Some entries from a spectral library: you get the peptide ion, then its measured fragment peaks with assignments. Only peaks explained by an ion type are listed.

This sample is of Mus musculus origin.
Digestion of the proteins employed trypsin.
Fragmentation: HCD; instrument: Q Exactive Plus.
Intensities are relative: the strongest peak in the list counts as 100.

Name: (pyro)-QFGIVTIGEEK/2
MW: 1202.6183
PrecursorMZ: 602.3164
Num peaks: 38
84.045 2 a1
84.081 7 imm K-NH3
86.097 100 imm L/I
101.071 1 imm Q
102.055 3 imm E
120.081 8 imm F
129.103 9 y1-H2O
130.086 2 y1-NH3
143.118 45 internal-GI-CO
147.113 7 y1
171.113 2 internal-GI
173.129 2 internal-VT-CO
183.113 1 internal-VT-H2O
185.165 2 internal-IV-CO
187.071 2 internal-GE
187.144 8 internal-TI-CO
201.122 9 internal-VT
213.159 2 internal-IV
215.138 3 internal-TI
231.113 7 a2
258.145 8 y2-H2O
259.108 9 b2
270.181 1 internal-GIV
272.162 1 internal-TIG
276.155 14 y2
387.188 5 y3-H2O
401.217 50 a4
405.198 2 y3
429.211 16 b4
444.211 2 y4-H2O
462.219 27 y4
575.303 16 y5
611.313 3 b6-H2O
629.330 2 b6
658.343 3 y6-H2O
676.350 45 y6
757.406 2 y7-H2O
775.417 54 y7
Confidence in the match: secure

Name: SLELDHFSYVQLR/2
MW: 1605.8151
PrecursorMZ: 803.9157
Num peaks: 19
120.081 10 imm F
136.076 100 imm Y
158.093 4 y1-NH3
173.129 13 a2
175.119 25 y1
201.123 43 b2
207.113 4 internal-FS-CO
229.119 19 internal-LD
235.108 5 internal-FS
288.204 2 y2
330.166 7 b3
525.277 2 y8^2
667.342 2 a6
695.337 4 b6
765.429 15 y6
912.493 13 y7
1049.553 10 y8
1164.578 8 y9
1277.653 4 y10
Confidence in the match: secure